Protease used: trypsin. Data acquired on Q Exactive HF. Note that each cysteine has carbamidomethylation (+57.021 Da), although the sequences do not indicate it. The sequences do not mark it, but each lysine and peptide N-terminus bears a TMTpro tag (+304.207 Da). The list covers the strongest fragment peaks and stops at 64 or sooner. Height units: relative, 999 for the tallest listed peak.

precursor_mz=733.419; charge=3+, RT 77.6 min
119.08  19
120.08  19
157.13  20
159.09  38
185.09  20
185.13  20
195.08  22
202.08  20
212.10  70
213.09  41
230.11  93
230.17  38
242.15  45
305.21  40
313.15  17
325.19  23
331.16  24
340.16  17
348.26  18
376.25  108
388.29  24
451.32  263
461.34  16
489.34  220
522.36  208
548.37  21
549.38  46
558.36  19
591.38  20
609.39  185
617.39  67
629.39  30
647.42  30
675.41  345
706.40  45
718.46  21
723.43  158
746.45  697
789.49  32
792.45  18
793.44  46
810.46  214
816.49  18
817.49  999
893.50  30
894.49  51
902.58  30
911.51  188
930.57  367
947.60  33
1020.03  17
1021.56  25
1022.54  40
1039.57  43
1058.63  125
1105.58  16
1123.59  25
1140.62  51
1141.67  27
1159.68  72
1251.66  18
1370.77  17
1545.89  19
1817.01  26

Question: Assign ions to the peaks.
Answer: 451.32 -> y1 +K, 522.36 -> y2 +A, 609.39 -> y3 +S, 723.43 -> y4 +N, 810.46 -> y5 +S, 911.51 -> y6 +T, 1039.57 -> y7 +Q, 1140.62 -> y8 +T, 376.25 -> b1 +A, 489.34 -> b2 +I, 675.41 -> b3 +W, 746.45 -> b4 +A, 817.49 -> b5 +A, 930.57 -> b6 +L, 1058.63 -> b7 +Q, 1159.68 -> b8 +T, 591.38 -> y3-H2O, 706.40 -> y4-NH3, 792.45 -> y5-H2O, 793.44 -> y5-NH3, 893.50 -> y6-H2O, 894.49 -> y6-NH3, 1021.56 -> y7-H2O, 1022.54 -> y7-NH3, 1123.59 -> y8-NH3, 1251.66 -> y9-NH3, 1141.67 -> b8-H2O, 1370.77 -> b10-H2O, 348.26 -> a1, 461.34 -> a2, 647.42 -> a3, 718.46 -> a4, 789.49 -> a5, 902.58 -> a6, 157.13 -> internal AL-CO, 185.13 -> internal AL, 202.08 -> internal SN, 212.10 -> internal QT-H2O, 230.11 -> internal QT, 242.15 -> internal LQ, 313.15 -> internal TQT-H2O, 331.16 -> internal TQT, 159.09 -> immonium W, 305.21 -> tag ion

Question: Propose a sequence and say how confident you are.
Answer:
1. AIWAALQTQTSNSAK [near certain]

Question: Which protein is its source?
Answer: UDP-glucose:glycoprotein glucosyltransferase 1 (Uggt1, Q9JLA3), residues 813 to 827; number of other genes with the same peptide: 1.